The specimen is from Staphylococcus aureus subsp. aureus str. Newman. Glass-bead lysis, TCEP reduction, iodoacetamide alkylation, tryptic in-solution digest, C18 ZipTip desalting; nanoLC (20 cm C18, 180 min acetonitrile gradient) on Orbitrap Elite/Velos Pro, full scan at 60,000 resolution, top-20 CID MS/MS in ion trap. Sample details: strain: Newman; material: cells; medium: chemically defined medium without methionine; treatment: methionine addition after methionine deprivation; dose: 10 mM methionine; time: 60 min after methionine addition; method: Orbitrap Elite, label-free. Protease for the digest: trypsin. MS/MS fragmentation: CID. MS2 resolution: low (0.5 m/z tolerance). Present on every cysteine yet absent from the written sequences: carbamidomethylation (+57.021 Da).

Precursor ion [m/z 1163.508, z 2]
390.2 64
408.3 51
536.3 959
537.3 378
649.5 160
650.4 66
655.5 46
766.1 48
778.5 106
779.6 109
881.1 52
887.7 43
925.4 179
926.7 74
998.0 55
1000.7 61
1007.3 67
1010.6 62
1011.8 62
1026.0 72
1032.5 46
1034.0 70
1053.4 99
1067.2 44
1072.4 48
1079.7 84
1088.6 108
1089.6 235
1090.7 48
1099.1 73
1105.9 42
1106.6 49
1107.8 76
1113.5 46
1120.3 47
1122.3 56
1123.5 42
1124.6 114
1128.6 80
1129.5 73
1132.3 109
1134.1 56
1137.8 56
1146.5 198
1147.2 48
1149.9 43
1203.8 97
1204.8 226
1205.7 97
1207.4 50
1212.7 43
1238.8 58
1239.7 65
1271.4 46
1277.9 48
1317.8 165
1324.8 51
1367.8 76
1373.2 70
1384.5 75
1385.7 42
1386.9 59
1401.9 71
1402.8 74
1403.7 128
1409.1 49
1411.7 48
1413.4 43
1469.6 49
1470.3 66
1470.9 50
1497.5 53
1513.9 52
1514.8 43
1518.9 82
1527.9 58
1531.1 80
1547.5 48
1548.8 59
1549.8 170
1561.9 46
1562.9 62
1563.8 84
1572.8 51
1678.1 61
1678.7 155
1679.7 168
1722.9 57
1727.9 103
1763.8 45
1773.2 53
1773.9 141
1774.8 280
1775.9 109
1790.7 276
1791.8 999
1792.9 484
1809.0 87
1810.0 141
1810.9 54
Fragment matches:
536.3	y4+
649.5	y5+ +I
778.5	y6+ +E
925.4	y7+ +F
1088.6	y8+ +Y
1203.8	y9+ +D
1809.0	y14+
1010.6	b8+
1548.8	b12+
1790.7	b14+ +EI
1791.8	y14-NH3+
1106.6	b9-NH3+
1384.5	b11-NH3+
1773.9	b14-NH3+
537.3	y4+ 13C
650.4	y5+ 13C
1385.7	b11-NH3+ 13C
1792.9	y14-NH3+ 13C
Best candidate: IM(+15.99)QESCNMLDYFEIPYEK (60%); alternatively IMQESCNM(+15.99)LDYFEIPYEK (35%)
Protein: N5-carboxyaminoimidazole ribonucleotide mutase (purE, A0A0H3K7Y1)
Residues: 15-32
Organism: Staphylococcus aureus
Measured neutral mass: 2325.001 Da